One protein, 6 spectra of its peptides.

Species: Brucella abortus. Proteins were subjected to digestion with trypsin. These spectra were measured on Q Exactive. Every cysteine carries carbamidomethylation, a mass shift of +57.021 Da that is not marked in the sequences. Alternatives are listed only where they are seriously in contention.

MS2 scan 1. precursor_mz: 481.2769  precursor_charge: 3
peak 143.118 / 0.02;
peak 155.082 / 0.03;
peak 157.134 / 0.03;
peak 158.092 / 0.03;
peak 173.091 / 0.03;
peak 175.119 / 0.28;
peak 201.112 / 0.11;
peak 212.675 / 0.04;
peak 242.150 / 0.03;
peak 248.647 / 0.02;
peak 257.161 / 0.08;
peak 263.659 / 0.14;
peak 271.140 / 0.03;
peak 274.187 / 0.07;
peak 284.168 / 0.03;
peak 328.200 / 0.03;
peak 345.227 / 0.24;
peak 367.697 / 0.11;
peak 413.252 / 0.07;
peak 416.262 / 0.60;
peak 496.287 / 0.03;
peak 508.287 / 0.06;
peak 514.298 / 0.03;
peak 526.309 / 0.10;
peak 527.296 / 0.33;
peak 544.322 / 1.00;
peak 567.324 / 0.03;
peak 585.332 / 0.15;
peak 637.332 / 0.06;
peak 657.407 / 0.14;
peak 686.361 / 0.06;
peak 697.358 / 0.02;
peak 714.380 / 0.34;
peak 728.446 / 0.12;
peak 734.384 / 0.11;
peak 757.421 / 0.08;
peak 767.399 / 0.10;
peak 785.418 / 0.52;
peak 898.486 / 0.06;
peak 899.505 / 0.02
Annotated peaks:
- 175.119: y1 +R
- 274.187: y2 +V
- 345.227: y3 +A
- 416.262: y4 +A
- 544.322: y5 +Q
- 657.407: y6 +I
- 728.446: y7 +A
- 413.252: b4
- 514.298: b5 +T
- 585.332: b6 +A
- 714.380: b7 +E
- 785.418: b8 +A
- 158.092: y1-NH3
- 257.161: y2-NH3
- 328.200: y3-NH3
- 527.296: y5-NH3
- 496.287: b5-H2O
- 248.647: b5-H2O^2
- 567.324: b6-H2O
- 284.168: b6-H2O^2
- 697.358: b7-NH3
- 767.399: b8-H2O
- 757.421: a8
- 155.082: internal TA-H2O
- 173.091: internal TA
- 242.150: internal IQ
- 271.140: internal QAA
Sequence: KANVTAEAIQAAVR [99%]

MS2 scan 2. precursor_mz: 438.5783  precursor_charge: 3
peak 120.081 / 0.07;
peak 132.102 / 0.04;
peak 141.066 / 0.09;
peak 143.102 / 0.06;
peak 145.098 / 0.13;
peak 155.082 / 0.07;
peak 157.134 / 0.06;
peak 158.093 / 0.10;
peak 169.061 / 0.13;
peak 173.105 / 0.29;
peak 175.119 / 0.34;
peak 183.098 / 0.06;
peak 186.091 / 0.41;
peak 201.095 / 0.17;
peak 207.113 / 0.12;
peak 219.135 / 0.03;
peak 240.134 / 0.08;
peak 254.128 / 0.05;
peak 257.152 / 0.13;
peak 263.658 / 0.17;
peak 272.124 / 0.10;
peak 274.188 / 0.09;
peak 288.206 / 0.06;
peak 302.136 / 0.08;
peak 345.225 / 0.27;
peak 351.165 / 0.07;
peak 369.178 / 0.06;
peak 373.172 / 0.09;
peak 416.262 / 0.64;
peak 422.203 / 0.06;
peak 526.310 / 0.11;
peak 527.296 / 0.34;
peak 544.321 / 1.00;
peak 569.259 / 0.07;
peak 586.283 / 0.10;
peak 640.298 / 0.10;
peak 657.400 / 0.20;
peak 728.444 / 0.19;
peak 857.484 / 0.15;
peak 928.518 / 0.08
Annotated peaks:
- 175.119: y1 +R
- 274.188: y2 +V
- 345.225: y3 +A
- 416.262: y4 +A
- 544.321: y5 +Q
- 657.400: y6 +I
- 728.444: y7 +A
- 857.484: y8 +E
- 928.518: y9 +A
- 186.091: b2 +AN
- 586.283: b6
- 527.296: y5-NH3
- 169.061: b2-NH3
- 369.178: b4-NH3
- 569.259: b6-NH3
- 640.298: b7-NH3
- 158.093: a2
- 272.124: internal AEA
- 302.136: internal TAE
- 373.172: internal TAEA
Sequence: ANVTAEAIQAAVR [99%]

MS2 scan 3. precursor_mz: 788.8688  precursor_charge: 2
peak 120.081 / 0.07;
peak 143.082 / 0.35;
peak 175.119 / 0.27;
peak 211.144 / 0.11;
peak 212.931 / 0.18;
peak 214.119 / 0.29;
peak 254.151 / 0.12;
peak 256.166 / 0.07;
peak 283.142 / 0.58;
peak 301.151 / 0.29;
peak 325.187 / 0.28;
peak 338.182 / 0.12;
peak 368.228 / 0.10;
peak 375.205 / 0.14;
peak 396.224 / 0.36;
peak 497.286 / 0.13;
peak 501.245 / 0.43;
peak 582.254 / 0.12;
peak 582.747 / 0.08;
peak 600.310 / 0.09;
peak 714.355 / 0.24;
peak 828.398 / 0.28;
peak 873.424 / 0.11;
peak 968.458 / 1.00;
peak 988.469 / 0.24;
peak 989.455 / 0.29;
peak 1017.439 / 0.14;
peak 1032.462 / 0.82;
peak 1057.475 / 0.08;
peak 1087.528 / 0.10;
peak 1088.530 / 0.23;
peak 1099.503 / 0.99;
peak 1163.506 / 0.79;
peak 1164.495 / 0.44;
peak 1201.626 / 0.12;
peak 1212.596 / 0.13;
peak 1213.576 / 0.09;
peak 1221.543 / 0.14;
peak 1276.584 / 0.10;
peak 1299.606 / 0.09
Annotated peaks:
- 175.119: y1 +R
- 338.182: y2 +Y
- 501.245: y3 +Y
- 600.310: y4 +V
- 714.355: y5 +N
- 828.398: y6 +N
- 1032.462: y8 +GM(ox)
- 1163.506: y9 +M
- 582.254: y9^2
- 1276.584: y10 +I
- 143.082: b2 +AA
- 214.119: b3 +A
- 301.151: b4 +S
- 968.458: y8-CH4SO
- 1099.503: y9-CH4SO
- 283.142: b4-H2O
- 396.224: b5-H2O
- 1221.543: b12-H2O
Sequence: AAASIMGM(ox)NNVYYR [99%]

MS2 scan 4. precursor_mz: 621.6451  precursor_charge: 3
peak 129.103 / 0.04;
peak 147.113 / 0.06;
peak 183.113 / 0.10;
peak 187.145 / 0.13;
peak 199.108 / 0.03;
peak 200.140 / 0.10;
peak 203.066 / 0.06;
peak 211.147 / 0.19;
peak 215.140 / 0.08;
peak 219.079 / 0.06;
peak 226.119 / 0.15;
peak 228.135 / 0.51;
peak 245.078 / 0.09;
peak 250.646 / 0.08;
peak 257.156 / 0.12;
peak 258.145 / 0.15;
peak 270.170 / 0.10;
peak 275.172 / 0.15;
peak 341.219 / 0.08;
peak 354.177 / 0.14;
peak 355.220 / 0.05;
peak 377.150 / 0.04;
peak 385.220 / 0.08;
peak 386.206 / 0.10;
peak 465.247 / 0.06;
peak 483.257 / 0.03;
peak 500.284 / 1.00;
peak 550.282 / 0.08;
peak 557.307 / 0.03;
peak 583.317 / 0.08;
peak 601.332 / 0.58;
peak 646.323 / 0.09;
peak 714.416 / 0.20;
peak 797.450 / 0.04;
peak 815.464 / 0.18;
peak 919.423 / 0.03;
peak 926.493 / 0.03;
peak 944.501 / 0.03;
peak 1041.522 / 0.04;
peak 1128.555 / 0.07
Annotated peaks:
- 147.113: y1 +K
- 275.172: y2 +Q
- 500.284: y4 +PQ
- 250.646: y4^2
- 601.332: y5 +T
- 714.416: y6 +L
- 815.464: y7 +T
- 944.501: y8 +E
- 228.135: b2 +LN
- 341.219: b3 +L
- 646.323: b6 +SSM
- 919.423: b9 +ASD
- 129.103: y1-H2O
- 258.145: y2-NH3
- 385.220: y3-H2O
- 386.206: y3-NH3
- 483.257: y4-NH3
- 583.317: y5-H2O
- 797.450: y7-H2O
- 926.493: y8-H2O
- 1041.522: y9-H2O
- 1128.555: y10-H2O
- 200.140: a2
- 187.145: internal TL-CO
- 199.108: internal TP
- 203.066: internal SD
- 215.140: internal TL
- 219.079: internal SM
- 226.119: internal PQ
- 245.078: internal DE
- 354.177: internal PQQ
- 377.150: internal SSMA
Sequence: LNLSSMASDETLTPQQK [99%]

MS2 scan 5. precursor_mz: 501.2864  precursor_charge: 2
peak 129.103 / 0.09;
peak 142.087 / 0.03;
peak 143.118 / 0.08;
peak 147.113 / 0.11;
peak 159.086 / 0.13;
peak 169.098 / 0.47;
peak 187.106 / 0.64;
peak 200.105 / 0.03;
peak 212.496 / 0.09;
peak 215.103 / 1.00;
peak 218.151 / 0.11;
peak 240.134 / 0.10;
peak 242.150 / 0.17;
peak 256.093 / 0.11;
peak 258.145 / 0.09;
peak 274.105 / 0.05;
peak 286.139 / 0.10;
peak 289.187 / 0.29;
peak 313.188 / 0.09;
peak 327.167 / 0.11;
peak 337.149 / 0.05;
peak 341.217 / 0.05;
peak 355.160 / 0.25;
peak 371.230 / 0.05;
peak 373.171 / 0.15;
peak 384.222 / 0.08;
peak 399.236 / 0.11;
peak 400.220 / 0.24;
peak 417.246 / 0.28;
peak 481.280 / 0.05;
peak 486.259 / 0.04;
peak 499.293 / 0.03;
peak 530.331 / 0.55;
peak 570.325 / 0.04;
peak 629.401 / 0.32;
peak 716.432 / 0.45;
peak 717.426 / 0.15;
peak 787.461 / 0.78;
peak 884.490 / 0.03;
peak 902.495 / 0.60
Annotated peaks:
- 147.113: y1 +K
- 218.151: y2 +A
- 289.187: y3 +A
- 417.246: y4 +Q
- 530.331: y5 +I
- 629.401: y6 +V
- 716.432: y7 +S
- 787.461: y8 +A
- 902.495: y9 +D
- 215.103: b2 +VD
- 286.139: b3 +A
- 373.171: b4 +S
- 129.103: y1-H2O
- 399.236: y4-H2O
- 400.220: y4-NH3
- 884.490: y9-H2O
- 355.160: b4-H2O
- 187.106: a2
- 258.145: a3
- 200.105: internal QA
- 242.150: internal IQ
- 256.093: internal DAS-H2O
- 274.105: internal DAS
- 313.188: internal IQA
- 341.217: internal VIQ
- 371.230: internal ASVI
- 384.222: internal IQAA
Sequence: VDASVIQAAK [99%]

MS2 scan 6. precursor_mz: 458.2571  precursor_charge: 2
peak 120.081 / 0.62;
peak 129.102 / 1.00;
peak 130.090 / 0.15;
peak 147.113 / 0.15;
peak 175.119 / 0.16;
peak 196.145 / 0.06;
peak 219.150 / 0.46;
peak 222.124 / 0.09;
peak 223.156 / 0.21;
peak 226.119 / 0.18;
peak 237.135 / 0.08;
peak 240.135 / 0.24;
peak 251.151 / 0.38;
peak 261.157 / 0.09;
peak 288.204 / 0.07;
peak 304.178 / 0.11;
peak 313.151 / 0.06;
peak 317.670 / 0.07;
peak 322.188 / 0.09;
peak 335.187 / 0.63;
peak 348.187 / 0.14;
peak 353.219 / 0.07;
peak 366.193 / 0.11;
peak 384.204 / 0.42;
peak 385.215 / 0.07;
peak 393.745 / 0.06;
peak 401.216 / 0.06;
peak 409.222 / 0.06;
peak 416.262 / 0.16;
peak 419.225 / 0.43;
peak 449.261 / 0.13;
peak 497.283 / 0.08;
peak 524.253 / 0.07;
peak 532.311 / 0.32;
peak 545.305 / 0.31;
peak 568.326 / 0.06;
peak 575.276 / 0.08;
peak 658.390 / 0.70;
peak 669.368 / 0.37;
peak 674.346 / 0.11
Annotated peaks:
- 147.113: y1 +K
- 261.157: y2 +N
- 348.187: y3 +S
- 419.225: y4 +A
- 532.311: y5 +L
- 669.368: y6 +H
- 335.187: y6^2
- 384.204: b3 +FVH
- 497.283: b4 +L
- 568.326: b5 +A
- 129.102: y1-H2O
- 401.216: y4-H2O
- 366.193: b3-H2O
- 219.150: a2
- 223.156: internal HL-CO
- 237.135: internal VH
- 251.151: internal HL
- 322.188: internal HLA
- 409.222: internal HLAS
- 120.081: Imm-F
Sequence: FVHLASNK [99%]

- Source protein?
  Alkyl hydroperoxide reductase AhpD (ahpD, Q578J2).

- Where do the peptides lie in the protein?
  LNLSSMASDETLTPQQK (19-35), VDASVIQAAK (63-72), AAASIMGMNNVYYR (73-86), FVHLASNK (87-94), KANVTAEAIQAAVR (144-157), ANVTAEAIQAAVR (145-157).

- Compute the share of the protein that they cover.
  Residues covered: 63; residues in the protein: 175; coverage: 36%.